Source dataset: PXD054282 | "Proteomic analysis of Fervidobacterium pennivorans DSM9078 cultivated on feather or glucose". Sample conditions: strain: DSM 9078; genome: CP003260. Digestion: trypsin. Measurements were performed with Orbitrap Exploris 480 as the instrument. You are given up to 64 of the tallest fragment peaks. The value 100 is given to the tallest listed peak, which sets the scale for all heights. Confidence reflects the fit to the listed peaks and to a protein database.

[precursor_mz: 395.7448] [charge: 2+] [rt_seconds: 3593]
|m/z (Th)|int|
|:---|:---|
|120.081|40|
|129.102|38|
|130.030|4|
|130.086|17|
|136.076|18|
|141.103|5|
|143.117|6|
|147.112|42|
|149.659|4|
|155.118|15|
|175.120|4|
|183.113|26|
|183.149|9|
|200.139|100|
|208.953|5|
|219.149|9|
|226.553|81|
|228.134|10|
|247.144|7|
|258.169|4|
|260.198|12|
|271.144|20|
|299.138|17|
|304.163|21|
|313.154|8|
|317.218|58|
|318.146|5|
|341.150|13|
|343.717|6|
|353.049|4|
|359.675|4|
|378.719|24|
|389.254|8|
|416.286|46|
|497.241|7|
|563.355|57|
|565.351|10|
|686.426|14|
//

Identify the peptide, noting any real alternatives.
NLFVGLK (confidence 95%)

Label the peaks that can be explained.
120.08 [imm(F)], 129.10 [y_1-H2O+], 130.09 [y_1-NH3+], 147.11 [y_1+], 200.14 [a_2+], 219.15 [internal FV-CO], 228.13 [b_2+], 247.14 [internal FV], 260.20 [y_2+], 304.16 [internal FVG], 317.22 [y_3+], 416.29 [y_4+], 563.36 [y_5+]

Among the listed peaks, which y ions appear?
y1, y2, y3, y4 and y5.

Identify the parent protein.
Alpha-galactosidase (Ferpe_0846, H9UBR9), residues 315 to 321.

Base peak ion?
m/z 200.139 represents a_2+, namely the first 2 residues (NL), charge 1+, minus CO.

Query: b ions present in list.
b2.